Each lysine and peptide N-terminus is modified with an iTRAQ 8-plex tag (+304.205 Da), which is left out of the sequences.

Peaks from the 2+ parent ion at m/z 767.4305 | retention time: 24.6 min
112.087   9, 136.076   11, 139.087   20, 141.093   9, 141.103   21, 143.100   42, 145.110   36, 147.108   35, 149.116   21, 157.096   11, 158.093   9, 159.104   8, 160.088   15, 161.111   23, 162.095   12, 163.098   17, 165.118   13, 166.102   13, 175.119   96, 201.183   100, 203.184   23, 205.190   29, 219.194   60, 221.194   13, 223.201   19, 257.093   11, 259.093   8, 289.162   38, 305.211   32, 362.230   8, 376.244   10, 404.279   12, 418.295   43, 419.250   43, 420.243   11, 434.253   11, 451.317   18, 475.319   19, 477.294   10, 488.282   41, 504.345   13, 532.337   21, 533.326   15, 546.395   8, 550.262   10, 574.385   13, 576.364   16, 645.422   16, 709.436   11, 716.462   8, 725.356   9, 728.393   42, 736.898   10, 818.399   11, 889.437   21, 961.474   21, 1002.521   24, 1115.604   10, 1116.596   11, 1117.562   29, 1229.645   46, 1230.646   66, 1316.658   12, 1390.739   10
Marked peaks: 112.09 imm R-NH3 | 158.09 y1-NH3 | 175.12 y1 | 305.21 whole tag | 488.28 y4 | 504.35 a2 | 532.34 b2 | 645.42 b3 | 716.46 b4 | 818.40 y8 | 889.44 y9 | 1002.52 y10 | 1115.60 y11
Proposed sequence: NLLASGADAIER
Probability: 99%
Also possible: -
Modifications: only the fixed ones | Calculated mass: 1532.8465 Da | Matched intensity: 22% | Bond coverage: 6 of 11 | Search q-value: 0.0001 | Source protein: ATP-binding cassette, sub-family D (ALD), member 2 (A0A3Q1FVD2) | Species: Acanthochromis polyacanthus

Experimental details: Sampled organism(s): Acanthochromis polyacanthus. The sample: material: whole brain; time: juvenile, 5 weeks old; extract: protein, tryptic peptides, SCX fractionated; mixed channels: control and elevated CO2 (short-term, long-term, inter-generational) for sensitive and tolerant parental phenotypes. Protease for the digest: trypsin. Instrument | Q Exactive HF.